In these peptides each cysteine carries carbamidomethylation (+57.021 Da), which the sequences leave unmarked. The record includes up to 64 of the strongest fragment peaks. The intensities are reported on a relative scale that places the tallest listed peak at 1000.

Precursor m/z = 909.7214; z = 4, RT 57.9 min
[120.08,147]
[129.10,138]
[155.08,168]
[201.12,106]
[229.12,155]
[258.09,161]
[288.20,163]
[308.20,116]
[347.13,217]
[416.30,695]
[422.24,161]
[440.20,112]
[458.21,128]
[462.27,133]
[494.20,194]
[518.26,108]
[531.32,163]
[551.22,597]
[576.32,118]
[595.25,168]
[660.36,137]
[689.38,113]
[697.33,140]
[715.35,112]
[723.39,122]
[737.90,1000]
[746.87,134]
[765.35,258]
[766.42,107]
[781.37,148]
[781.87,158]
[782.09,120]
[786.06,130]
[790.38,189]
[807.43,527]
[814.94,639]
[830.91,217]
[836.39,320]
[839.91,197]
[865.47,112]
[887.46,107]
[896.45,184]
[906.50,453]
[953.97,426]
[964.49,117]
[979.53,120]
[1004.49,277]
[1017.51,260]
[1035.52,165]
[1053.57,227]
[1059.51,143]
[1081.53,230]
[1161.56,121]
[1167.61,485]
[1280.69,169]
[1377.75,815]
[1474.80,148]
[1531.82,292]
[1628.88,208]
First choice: VENDHGIAKAPCTVSVLDTPGPPINFVFEDIRK (high, 99%)
Bonds covered: 25 of 32
From protein: Titin (TTN, Q8WZ42)
Peak assignments:
416.30: y3
531.32: y4
660.36: y5
807.43: y6
906.50: y7
1053.57: y8
1167.61: y9
1280.69: y10
1377.75: y11
689.38: y11++
1474.80: y12
737.90: y12++
1531.82: y13
766.42: y13++
1628.88: y14
814.94: y14++
865.47: y15++
979.53: y17++
782.09: y21+++
229.12: b2
595.25: b5
765.35: b7
836.39: b8
964.49: b9
1035.52: b10
518.26: b10++
697.33: b13++
746.87: b14++
790.38: b15++
839.91: b16++
896.45: b17++
953.97: b18++
1004.49: b19++
1081.53: b21++
786.06: b23+++
129.10: y1-H2O
1017.51: b10-H2O
781.37: b15-H2O++
781.87: b15-NH3++
830.91: b16-H2O++
887.46: b17-H2O++
201.12: a2
155.08: PG internal
258.09: PC internal
308.20: PPI internal
422.24: PPIN internal
458.21: PCTV internal
462.27: PGPPI internal
576.32: PGPPIN internal
120.08: imm. F

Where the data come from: The sample material stems from Homo sapiens. The sample: clinical group: histologically normal; time: fetal; material: heart; extract: basic reversed-phase peptide fractionation; method: basic reversed-phase fractionation, LTQ Orbitrap Elite; fraction: 23. Digestion of the proteins employed trypsin. The technique used to fragment the peptides was HCD.